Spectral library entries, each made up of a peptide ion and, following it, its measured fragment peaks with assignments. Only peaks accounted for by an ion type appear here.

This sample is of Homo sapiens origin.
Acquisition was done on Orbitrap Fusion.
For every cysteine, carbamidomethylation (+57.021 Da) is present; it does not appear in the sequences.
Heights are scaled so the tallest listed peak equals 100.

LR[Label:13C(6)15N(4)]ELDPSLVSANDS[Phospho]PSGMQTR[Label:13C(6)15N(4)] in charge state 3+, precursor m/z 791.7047
- 185.090   10% = int. PS
- 185.125   13% = y1
- 199.106   9% = y3-17^2
- 201.122   8% = int. SL
- 286.173   18% = y2
- 326.170   9% = int. LDP
- 393.691   14% = y7^2
- 402.216   10% = b7-18^2
- 414.231   20% = y3
- 428.203   14% = y8-98^2
- 458.759   22% = b8-18^2
- 467.763   13% = b8^2
- 485.717   10% = y9-98^2
- 545.274   9% = y4
- 602.295   30% = y5
- 637.354   100% = b5
- 689.327   24% = y6
- 768.365   8% = y7-18
- 786.380   81% = y7
- 803.429   42% = b7-18
- 821.439   53% = b7
- 855.402   21% = y8-98
- 906.528   19% = a8
- 934.525   84% = b8
- 970.430   30% = y9-98
- 1005.598   17% = a9
- 1033.593   31% = b9
- 1084.474   27% = y10-98
- 1120.624   11% = b10
- 1155.514   12% = y11-98
- 1242.544   22% = y12-98
- 1340.519   10% = y12
- 1341.543   10% = y12 13C
Reliability: 0.99

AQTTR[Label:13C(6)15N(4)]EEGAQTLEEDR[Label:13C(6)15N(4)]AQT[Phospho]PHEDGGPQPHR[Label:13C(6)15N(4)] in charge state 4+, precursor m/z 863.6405
- 185.127   19% = y1
- 200.102   6% = b2
- 235.118   14% = int. PH
- 419.238   11% = y3
- 570.264   14% = y10^2
- 583.277   5% = b11-18^2
- 583.772   5% = b11-17^2
- 592.283   4% = b11^2
- 609.783   7% = y11-18^2
- 618.789   76% = y11^2
- 644.347   6% = y5
- 758.389   22% = y7
- 826.384   5% = b7
- 839.143   78% = prec-98^4
- 839.394   80% = prec-98^4 13C
- 839.644   100% = prec-98^4 13C2
- 859.134   8% = prec-18^4
- 859.384   12% = prec-17^4
- 859.635   12% = prec-17^4 13C
- 873.416   16% = y8
- 883.408   5% = b8
- 954.445   9% = b9
- 1002.459   29% = y9
- 1017.981   12% = b18^2
- 1029.463   8% = y18-98^2
- 1059.496   83% = b19-98^2
- 1236.569   4% = y11
Reliability: 0.95

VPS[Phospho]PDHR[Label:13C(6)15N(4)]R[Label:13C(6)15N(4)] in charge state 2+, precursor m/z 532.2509
- 185.125   12% = y1
- 197.125   2% = b2
- 266.147   12% = b3-98
- 341.681   12% = y5-18^2
- 350.687   32% = y5^2
- 385.196   59% = y6-98^2
- 433.722   27% = y7-98^2
- 470.278   5% = y3-18
- 483.256   100% = prec-98^2
- 488.288   13% = y3
- 576.201   3% = b5
- 682.353   7% = y5-18
- 700.364   8% = y5
- 781.390   3% = b7-98
Reliability: 0.99